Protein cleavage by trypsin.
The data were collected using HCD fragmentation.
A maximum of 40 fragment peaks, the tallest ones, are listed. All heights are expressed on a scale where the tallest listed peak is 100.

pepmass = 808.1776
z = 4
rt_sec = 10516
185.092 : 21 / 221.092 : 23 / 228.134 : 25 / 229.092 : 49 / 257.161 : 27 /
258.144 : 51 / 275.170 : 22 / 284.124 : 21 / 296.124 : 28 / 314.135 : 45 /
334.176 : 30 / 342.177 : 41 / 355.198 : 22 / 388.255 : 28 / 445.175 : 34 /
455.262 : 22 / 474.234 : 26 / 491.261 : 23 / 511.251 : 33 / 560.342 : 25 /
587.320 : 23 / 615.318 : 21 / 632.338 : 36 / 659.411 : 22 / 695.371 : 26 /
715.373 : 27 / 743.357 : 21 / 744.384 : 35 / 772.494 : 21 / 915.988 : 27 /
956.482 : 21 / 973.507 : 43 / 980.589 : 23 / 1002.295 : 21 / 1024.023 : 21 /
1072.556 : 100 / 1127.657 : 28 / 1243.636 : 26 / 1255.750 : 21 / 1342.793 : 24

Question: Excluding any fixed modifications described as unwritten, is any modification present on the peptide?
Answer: No, nothing to report.

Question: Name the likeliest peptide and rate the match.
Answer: IGQGYLINNLPSEMVEESKFHALVTALQK (prob. 0.99)

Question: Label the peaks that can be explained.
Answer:
  275.170 y2
  388.255 y3
  560.342 y5
  659.411 y6
  772.494 y7
  980.589 y9
  1127.657 y10
  1255.750 y11
  1342.793 y12
  915.988 y16^2
  1024.023 y18^2
  1072.556 y19^2
  715.373 y19^3
  632.338 b6
  973.507 b9
  257.161 y2-H2O
  258.144 y2-NH3
  615.318 b6-NH3
  956.482 b9-NH3
  185.092 internal PS
  221.092 internal GY
  228.134 internal IN
  229.092 internal NN
  296.124 internal PSE-H2O
  314.135 internal PSE
  334.176 internal GYL
  342.177 internal INN
  445.175 internal PSEM
  455.262 internal LINN

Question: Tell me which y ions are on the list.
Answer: y2, y3, y5, y6, y7, y9, y10, y11, y12, y16, y18 and y19.